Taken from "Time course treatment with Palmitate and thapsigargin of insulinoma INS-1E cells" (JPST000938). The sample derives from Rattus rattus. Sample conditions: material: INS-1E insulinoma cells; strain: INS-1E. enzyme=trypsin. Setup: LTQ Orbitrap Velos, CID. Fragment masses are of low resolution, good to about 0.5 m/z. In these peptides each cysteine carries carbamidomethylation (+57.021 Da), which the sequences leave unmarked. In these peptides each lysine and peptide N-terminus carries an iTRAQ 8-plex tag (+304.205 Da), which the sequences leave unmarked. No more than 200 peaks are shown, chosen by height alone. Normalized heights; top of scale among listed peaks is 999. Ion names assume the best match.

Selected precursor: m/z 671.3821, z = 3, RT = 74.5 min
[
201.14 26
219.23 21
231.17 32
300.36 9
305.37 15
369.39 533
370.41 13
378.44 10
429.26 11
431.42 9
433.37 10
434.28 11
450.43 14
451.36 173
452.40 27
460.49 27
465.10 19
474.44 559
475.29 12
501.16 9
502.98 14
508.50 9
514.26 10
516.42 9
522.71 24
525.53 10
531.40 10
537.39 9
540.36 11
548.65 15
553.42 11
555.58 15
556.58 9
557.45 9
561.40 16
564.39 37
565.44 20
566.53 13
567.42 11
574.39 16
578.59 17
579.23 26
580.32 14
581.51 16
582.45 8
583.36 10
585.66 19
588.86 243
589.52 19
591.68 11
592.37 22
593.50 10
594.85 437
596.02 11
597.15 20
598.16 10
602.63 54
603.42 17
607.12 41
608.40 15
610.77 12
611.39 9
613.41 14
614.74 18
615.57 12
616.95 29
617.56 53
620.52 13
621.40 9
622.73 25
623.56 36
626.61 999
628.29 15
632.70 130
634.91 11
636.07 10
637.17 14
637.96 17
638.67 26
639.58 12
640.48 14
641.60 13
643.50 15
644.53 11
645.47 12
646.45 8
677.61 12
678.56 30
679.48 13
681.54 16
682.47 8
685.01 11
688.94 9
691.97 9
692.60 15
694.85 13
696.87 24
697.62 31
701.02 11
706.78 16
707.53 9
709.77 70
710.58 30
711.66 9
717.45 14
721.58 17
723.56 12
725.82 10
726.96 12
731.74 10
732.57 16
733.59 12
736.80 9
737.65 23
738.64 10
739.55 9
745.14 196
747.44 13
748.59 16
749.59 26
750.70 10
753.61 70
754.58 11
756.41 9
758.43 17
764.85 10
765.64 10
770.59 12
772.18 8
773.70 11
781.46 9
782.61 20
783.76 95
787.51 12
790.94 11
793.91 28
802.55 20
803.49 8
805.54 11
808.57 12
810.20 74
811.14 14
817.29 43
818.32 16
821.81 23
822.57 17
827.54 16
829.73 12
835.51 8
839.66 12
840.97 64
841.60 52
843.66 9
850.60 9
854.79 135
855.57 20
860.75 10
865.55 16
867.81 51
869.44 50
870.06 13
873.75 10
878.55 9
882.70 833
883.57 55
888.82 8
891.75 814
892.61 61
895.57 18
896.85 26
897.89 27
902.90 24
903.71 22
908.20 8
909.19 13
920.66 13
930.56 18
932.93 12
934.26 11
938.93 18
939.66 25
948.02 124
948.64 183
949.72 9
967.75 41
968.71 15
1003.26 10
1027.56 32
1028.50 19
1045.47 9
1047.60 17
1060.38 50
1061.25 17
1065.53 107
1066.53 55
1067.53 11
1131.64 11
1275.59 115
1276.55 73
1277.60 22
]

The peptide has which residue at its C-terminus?
It is valine (V).

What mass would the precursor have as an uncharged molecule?
Multiplying (m/z − 1.00728) by 3 gives a neutral mass of 2011.124 Da.

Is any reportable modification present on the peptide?
No.

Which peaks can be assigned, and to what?
1065.53 = y9 | 1275.59 = y11 | 737.65 = b1 | 369.39 = b1++ | 474.44 = b3++ | 783.76 = b8++ | 891.75 = b10++ | 882.70 = b10-H2O++ | 948.02 = b11++ or b3 | 738.64 = b1 isotope | 1066.53 = y9 isotope | 1276.55 = y11 isotope

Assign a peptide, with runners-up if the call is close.
KPLPCVDFDTLV
Match probability: 0.99

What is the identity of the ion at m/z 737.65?
Peak at m/z 737.65, assigned b1: the first residue (K), charge 1+.

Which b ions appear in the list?
b1, b3, b8 and b10.